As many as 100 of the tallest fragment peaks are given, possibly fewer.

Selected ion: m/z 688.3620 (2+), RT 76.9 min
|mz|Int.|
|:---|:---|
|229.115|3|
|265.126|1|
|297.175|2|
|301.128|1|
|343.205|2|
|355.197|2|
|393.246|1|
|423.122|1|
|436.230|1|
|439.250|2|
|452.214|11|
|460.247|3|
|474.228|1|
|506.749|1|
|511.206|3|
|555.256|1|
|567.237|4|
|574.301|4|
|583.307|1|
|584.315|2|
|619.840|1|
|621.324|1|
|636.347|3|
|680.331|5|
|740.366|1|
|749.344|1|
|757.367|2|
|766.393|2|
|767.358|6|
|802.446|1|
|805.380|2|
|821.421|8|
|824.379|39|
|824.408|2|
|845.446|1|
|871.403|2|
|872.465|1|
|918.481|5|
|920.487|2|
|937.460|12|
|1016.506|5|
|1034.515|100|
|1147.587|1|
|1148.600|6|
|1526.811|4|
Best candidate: DLLPLGSIDSSMK
Assignment confidence: 99%
Chemical formula: C59H102N14O21S
Precursor error: +2.2 ppm
Matched intensity: 75%
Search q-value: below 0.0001
Protein match: Serpin domain-containing protein (A0A8C2CTU4)
Residues: 153-165
Peak labels:
  452.21 y4
  567.24 y5 +D
  680.33 y6 +I
  767.36 y7 +S
  824.38 y8 +G
  937.46 y9 +L
  1034.52 y10 +P
  1147.59 y11 +L
  574.30 y11^2
  229.12 b2 +DL
  439.25 b4 +LP
  749.34 y7-18
  1016.51 y10-18
  355.20 internal-PLGS
  583.31 internal-PLGSID

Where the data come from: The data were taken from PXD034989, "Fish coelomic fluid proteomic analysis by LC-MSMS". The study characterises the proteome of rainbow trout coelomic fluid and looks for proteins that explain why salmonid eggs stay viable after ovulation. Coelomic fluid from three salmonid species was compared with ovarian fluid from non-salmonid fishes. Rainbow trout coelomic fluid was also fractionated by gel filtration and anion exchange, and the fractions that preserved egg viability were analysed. The protease used was trypsin. Recorded on timsTOF Pro.